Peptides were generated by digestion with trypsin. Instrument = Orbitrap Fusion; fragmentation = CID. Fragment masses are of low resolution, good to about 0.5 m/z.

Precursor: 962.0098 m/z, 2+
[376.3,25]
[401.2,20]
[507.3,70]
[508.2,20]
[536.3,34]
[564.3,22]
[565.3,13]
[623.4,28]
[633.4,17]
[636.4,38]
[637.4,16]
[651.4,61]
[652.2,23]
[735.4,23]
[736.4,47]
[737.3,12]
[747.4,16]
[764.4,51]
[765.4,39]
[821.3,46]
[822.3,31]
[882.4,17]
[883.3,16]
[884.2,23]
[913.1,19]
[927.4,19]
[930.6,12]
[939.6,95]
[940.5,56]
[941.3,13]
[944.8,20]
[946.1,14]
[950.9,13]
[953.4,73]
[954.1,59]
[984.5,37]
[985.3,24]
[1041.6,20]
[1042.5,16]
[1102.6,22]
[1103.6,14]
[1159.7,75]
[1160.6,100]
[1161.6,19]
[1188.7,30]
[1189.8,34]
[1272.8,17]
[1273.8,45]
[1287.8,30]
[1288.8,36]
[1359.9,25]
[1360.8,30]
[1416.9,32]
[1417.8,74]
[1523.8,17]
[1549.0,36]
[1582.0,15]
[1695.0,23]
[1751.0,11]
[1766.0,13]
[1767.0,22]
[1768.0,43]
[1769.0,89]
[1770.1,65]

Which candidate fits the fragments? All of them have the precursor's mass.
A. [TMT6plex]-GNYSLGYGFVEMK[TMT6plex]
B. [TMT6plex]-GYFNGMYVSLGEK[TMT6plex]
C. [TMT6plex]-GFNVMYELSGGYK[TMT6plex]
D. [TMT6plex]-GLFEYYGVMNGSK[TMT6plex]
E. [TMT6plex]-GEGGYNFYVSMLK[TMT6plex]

Choice A ([TMT6plex]-GNYSLGYGFVEMK[TMT6plex]).

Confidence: firm
Annotation: 376.3 [y1] | 401.2 [b2] | 507.3 [y2] | 508.2 [y2 M+1] | 536.3 [a3] | 564.3 [b3] | 623.4 [a4] | 633.4 [b4-H2O] | 636.4 [y3] | 637.4 [y3 M+1] | 651.4 [b4] | 735.4 [y4] | 747.4 [b5-NH3] | 764.4 [b5] | 882.4 [y5] | 939.6 [y6] | 940.5 [y6 M+1] | 953.4 [precursor-H2O++] | 984.5 [b7] | 985.3 [b7 M+1] | 1041.6 [b8] | 1042.5 [b8 M+1] | 1102.6 [y7] | 1103.6 [y7 M+1] | 1159.7 [y8] | 1188.7 [b9] | 1272.8 [y9] | 1287.8 [b10] | 1359.9 [y10] | 1416.9 [b11]